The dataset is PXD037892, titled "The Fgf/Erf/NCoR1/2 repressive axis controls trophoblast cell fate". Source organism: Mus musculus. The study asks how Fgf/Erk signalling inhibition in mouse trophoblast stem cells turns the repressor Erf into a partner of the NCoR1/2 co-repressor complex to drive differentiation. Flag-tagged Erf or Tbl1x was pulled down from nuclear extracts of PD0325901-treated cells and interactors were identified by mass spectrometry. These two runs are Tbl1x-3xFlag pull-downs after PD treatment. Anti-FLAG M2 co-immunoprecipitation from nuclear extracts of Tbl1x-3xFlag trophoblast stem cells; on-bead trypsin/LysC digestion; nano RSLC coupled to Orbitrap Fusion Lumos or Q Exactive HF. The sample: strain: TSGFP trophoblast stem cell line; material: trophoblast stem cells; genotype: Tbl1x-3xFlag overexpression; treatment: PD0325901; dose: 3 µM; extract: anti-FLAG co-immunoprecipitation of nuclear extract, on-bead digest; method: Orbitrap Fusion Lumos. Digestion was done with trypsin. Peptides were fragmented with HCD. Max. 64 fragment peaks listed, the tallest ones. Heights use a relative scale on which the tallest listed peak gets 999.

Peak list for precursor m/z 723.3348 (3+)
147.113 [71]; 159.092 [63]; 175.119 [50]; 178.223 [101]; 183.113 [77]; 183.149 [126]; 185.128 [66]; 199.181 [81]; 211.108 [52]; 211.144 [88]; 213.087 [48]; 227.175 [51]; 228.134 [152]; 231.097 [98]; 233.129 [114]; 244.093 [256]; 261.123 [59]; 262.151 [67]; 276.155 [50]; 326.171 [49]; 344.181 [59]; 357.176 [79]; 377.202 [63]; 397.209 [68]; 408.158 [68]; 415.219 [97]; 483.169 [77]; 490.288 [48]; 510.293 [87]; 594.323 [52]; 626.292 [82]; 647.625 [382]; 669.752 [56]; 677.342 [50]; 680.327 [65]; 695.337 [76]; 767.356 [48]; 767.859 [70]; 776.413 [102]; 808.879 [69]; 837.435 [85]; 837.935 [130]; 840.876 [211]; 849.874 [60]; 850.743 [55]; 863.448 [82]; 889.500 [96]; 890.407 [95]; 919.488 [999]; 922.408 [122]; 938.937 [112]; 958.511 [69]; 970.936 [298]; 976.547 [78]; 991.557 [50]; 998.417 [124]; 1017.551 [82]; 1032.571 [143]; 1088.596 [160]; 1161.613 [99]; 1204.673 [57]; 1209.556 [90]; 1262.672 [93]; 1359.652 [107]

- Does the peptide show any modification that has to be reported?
  Yes. Modification entry: oxidation on M5 and methylthio (MMTS) blocking on C9.

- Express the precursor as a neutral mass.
  Computed: 2166.983 Da. Method: (m/z − 1.00728) × 3.

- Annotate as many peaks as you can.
  y1 +K 147.113
y2 +E 276.155
y3 +T 377.202
y4 +L 490.288
y7 +EMI 863.448
y8 +I 976.547
y11 +PC(mmts)H 1359.652
y11^2 680.327
y13^2 +SS 767.356
y14^2 +M(ox) 840.876
y15^2 +Y 922.408
y16^2 +P 970.936
y16^3 647.625
b2 +IN 228.134
y14-CH4SO^2 808.879
y15-CH4SO^2 890.407
y16-CH4SO^2 938.937
b2-NH3 211.108
int LTE-H2O 326.171
int LTE 344.181
int PYM(ox) 408.158
y13^2 isotope 767.859

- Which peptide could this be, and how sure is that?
  INPYM(ox)SSPC(mmts)HIEMILTEK
Confidence in the match: confident, 99%
Likely interfering peptide: LATELPDLFQTAK, charge 2, m/z 723.90; its peaks: b2 185.128, b4 415.219, y5 594.323, y8 919.488, y9 1032.571, y10 1161.613